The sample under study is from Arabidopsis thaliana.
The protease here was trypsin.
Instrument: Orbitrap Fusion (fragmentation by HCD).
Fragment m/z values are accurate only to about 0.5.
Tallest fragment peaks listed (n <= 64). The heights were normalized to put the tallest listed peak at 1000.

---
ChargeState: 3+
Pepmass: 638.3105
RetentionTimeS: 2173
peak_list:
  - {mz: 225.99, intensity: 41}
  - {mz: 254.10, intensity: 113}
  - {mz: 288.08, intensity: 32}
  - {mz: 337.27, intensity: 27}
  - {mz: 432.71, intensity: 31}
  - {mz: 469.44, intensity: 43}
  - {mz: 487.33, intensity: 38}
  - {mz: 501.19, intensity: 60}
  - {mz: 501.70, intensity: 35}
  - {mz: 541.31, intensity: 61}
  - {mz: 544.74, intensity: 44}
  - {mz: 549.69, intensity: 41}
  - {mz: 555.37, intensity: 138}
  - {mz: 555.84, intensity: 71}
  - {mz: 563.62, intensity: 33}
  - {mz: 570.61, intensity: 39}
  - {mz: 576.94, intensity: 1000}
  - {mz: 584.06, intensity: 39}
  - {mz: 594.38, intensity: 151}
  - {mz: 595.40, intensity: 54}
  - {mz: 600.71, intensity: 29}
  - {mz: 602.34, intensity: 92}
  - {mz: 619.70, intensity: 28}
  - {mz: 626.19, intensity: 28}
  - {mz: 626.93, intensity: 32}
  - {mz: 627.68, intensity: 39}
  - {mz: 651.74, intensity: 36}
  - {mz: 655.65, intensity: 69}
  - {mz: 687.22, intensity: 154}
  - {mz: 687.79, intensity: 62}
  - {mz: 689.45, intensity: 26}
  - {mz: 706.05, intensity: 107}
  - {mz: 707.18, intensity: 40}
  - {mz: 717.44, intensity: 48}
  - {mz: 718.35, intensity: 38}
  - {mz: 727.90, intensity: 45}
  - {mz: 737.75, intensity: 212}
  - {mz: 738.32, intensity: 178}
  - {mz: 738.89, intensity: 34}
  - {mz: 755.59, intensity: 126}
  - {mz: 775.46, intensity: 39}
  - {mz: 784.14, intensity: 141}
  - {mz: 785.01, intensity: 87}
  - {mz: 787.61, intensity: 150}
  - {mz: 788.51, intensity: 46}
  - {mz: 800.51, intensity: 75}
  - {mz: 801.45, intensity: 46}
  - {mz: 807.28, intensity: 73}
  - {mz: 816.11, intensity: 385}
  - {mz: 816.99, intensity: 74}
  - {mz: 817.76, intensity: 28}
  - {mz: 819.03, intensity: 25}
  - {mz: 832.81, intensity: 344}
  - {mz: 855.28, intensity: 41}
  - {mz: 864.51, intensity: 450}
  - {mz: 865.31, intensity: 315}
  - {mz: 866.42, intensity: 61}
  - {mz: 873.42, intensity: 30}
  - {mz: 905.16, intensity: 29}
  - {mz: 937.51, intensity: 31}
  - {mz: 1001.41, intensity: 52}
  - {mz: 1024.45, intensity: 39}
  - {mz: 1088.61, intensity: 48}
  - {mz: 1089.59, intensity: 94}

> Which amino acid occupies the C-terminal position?
Residue: arginine (R).

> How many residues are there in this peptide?
It contains 19 residues.

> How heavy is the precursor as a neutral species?
1911.910 Da, i.e. (m/z − 1.00728) × 3.

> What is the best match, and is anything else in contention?
1) NAPGVTADVSHM[Oxidation]DTGAVVR (near certain)

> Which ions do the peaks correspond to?
576.94: y(17) 3+, 594.38: y(11) 2+ or b(7)-NH3, 602.34: y(6), 687.22: y(13) 2+, 717.44: y(7), 737.75: y(14) 2+, 787.61: y(15) 2+, 816.11: y(16) 2+, 864.51: y(8) or y(17) 2+, 1001.41: y(9), 1088.61: y(10)

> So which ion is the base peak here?
Peak at m/z 576.94, assigned y(17) 3+: the last 17 residues (PGVTADVSHMDTGAVVR), charge 3+.